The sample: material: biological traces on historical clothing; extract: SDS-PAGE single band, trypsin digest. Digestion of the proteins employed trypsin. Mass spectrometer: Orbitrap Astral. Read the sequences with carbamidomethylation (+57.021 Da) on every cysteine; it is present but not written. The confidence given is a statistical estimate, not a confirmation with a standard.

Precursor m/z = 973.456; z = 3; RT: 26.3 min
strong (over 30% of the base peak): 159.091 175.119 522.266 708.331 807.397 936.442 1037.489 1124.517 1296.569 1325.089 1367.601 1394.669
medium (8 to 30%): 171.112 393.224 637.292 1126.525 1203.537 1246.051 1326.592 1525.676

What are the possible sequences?
IGVGTSSGQYKWESAAGDSTEVADEFAR
Probability correct: 0.99

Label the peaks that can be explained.
1296.569 -> y12, 807.397 -> y7, 708.331 -> y6, 1325.089 -> y25++, 1124.517 -> y10, 1367.601 -> y13, 522.266 -> y4, 936.442 -> y8, 159.091 -> W immonium, 1037.489 -> y9, 175.119 -> y1, 1246.051 -> y23++, 1525.676 -> y15, 393.224 -> y3, 637.292 -> y5, 171.112 -> b2

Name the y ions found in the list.
y1, y3, y4, y5, y6, y7, y8, y9, y10, y12, y13, y15, y23 and y25.

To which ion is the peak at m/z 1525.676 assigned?
mz=1525.676; ion=y15; description=the last 15 residues (SAAGDSTEVADEFAR), charge 1+